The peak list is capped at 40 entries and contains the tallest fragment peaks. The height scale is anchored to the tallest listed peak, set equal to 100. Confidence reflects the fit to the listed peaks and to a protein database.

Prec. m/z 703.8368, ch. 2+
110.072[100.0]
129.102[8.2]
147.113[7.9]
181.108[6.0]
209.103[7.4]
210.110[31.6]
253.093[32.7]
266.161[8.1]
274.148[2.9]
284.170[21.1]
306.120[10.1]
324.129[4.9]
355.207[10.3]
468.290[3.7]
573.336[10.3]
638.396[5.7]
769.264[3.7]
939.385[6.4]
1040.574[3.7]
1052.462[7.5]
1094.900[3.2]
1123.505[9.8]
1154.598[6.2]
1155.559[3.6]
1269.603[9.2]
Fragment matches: 110.072 (imm. H); 129.102 (y1-H2O+); 147.113 (y1+); 181.108 (int. AH-CO); 209.103 (int. AH); 253.093 (b2+); 266.161 (y2-H2O+); 284.170 (y2+); 306.120 (b3-H2O+); 324.129 (b3+); 355.207 (y3+); 468.290 (y4+); 638.396 (y6+); 769.264 (b7+); 939.385 (b9+); 1052.462 (b10+); 1123.505 (b11+); 1154.598 (y11+); 1269.603 (y12+)
Proposed peptide: HDASQDDVALAHK, probability 0.99
Mods: none
Theoretical neutral mass: 1405.6586 Da
Cleavages seen: 8 of 12
From protein: Uncharacterized protein YmaD (ymaD, O31790)
Position in protein: 106-118
Species: Bacillus subtilis
Precursor neutral mass: 1405.659 Da
Residues the ladder does not order: S4-D7, V8-A9

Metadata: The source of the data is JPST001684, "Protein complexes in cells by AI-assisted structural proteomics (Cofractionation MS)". The sample is from Bacillus subtilis subsp. subtilis str. 168. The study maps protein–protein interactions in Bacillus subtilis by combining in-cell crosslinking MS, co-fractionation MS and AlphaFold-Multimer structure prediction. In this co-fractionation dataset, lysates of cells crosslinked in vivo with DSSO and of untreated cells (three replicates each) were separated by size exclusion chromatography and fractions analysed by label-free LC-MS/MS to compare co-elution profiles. Recorded for this sample: strain: 168. Digestion enzyme: trypsin. The spectra were recorded on Q Exactive.